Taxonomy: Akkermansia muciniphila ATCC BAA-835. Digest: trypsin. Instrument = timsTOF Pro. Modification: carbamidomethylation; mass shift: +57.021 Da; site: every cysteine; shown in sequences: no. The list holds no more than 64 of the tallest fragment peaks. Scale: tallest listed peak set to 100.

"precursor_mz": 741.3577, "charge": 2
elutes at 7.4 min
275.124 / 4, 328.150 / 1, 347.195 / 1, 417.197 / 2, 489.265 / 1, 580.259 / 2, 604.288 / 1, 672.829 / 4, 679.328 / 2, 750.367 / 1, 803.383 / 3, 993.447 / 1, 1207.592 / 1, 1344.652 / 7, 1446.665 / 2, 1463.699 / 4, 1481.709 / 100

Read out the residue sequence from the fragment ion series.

A neutral mass of 1480.701 Da follows from the precursor at m/z 741.3577 with charge 2+.

y series from the C-terminal end, starting value H2O + H+ (19.018):
y(n) 347.195: +328.177 = a gap, left open
y(n) 489.265: +142.070 = possibly A + A
y(n) 604.288: +115.023 = possibly D
y(n) 803.383: +199.095 = a gap (could be A + Q, in either order)
y(n) 1207.592: +404.209 = a gap, left open
y(n) 1344.652: +137.060 = H
From the last y ion up to MH+: 137.06 = H

The b-ion series, read from the N-terminus, with a start of 1.007 (one proton):
b2 275.124: +274.117 = possibly H + H
b4 417.197: +142.073 = possibly A + A
b5 580.259: +163.062 = Y
b6 679.328: +99.069 = V
b7 750.367: +71.039 = A
b(n) 993.447: +243.080 = a gap (could be D + Q, or E + N, in either order)

The complement of y 604.288 lies 128.06 from b 750.367: a gap (could be Q, or A + G, in either order)

Partial sequence: HH<gap 142.073>YVA<gap 128.06><gap 115.023><gap 142.070><gap 328.177>.

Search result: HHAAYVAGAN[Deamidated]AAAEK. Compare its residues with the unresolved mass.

- AA: calculated 142.074, observed 142.073
- GA: calculated 128.059, observed 128.06
- N[Deamidated]: calculated 115.027, observed 115.023
- AA: calculated 142.074, observed 142.070
- AEK: calculated 328.175, observed 328.177
The peptide's calculated mass is 1480.706 Da.

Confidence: 99%
Peak labels: 275.12 [b(2)+]; 328.15 [b(3)-H2O+]; 347.20 [y(3)+]; 417.20 [b(4)+]; 489.27 [y(5)+]; 580.26 [b(5)+]; 604.29 [y(6)+]; 672.83 [y(14)++]; 679.33 [b(6)+]; 750.37 [b(7)+]; 803.38 [y(9)+]; 993.45 [b(10)+]; 1207.59 [y(13)+]; 1344.65 [y(14)+]; 1481.71 [parent+]